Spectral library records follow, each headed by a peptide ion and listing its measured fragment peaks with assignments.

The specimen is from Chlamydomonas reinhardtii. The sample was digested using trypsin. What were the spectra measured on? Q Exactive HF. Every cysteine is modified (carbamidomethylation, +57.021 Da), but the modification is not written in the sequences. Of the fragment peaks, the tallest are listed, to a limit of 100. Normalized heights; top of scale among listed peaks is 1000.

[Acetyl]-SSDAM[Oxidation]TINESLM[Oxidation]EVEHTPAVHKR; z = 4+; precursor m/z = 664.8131
130.050 [21] = b_1,
138.055 [13],
173.129 [21] = internal-SL-CO,
175.119 [43] = y_1,
181.061 [17],
187.144 [60] = internal-TI-CO,
199.073 [30] = b_2-H2O,
201.124 [16] = internal-SL,
203.067 [34] = internal-SD,
210.025 [58],
215.139 [11] = internal-TI,
216.098 [20] = internal-NE-CO,
219.079 [15] = internal-AM[Oxidation],
226.082 [17] = internal-NE-H2O,
228.135 [12] = internal-IN,
231.080 [12] = internal-M[Oxidation]T-H2O,
244.092 [25] = internal-NE,
249.090 [34] = internal-M[Oxidation]T,
274.102 [31] = internal-SDA,
277.086 [17] = internal-M[Oxidation]E,
288.203 [23],
296.088 [32],
302.117 [19] = internal-AM[Oxidation]T-H2O,
303.215 [23] = y_2,
314.098 [69] = b_3-H2O,
316.167 [15],
320.127 [23] = internal-AM[Oxidation]T,
329.183 [16] = internal-TIN,
332.108 [88] = b_3,
334.106 [19] = internal-DAM[Oxidation],
350.653 [19],
354.220 [24] = y_6++,
367.124 [28],
376.155 [18] = internal-M[Oxidation]EV,
385.137 [28] = b_4-H2O,
403.145 [97] = b_4,
417.143 [18],
421.140 [28] = internal-SDAM[Oxidation],
440.272 [80] = y_3,
455.224 [14],
464.269 [44] = y_8-H2O++,
473.273 [17] = y_8++,
473.772 [29],
477.204 [21] = internal-ESLM[Oxidation],
486.179 [13] = b_5-CH4SO,
504.179 [35],
514.161 [29],
515.327 [35],
522.186 [25] = a_5,
528.789 [20] = y_9-H2O++,
533.325 [11],
537.797 [33] = y_9++,
539.340 [37] = y_4,
550.182 [20] = b_5,
578.251 [14],
587.327 [63] = y_10++,
597.193 [18],
606.237 [13],
610.379 [25] = y_5,
615.206 [37],
617.260 [13],
621.365 [20],
631.335 [43],
633.223 [38] = b_6-H2O,
642.842 [78] = y_11-H2O++,
651.849 [133] = y_11++,
684.373 [22],
690.405 [28] = y_6-NH3,
693.368 [246] = y_12-CH4SO++,
701.391 [64],
707.432 [1000] = y_6,
716.358 [63] = y_12-H2O++,
725.367 [389] = y_12++,
730.408 [55],
749.908 [131] = y_13-CH4SO++,
781.902 [246] = y_13++,
793.424 [266] = y_14-CH4SO++,
808.480 [397] = y_7,
816.417 [73] = y_14-H2O++,
825.422 [417] = y_14++,
829.479 [52],
848.939 [83],
857.943 [120] = y_15-CH4SO++,
868.404 [25],
880.939 [105] = y_15-H2O++,
883.438 [272],
889.947 [227] = y_15++,
894.937 [100],
906.467 [38],
914.969 [450],
930.523 [111],
937.955 [186] = y_16-H2O++,
945.551 [370],
946.480 [807],
1001.537 [146],
1003.500 [99] = y_17++,
1056.564 [64] = y_9-H2O,
1074.576 [509] = y_9,
1173.646 [166] = y_10,
1302.685 [114] = y_11
Probability correct: 99%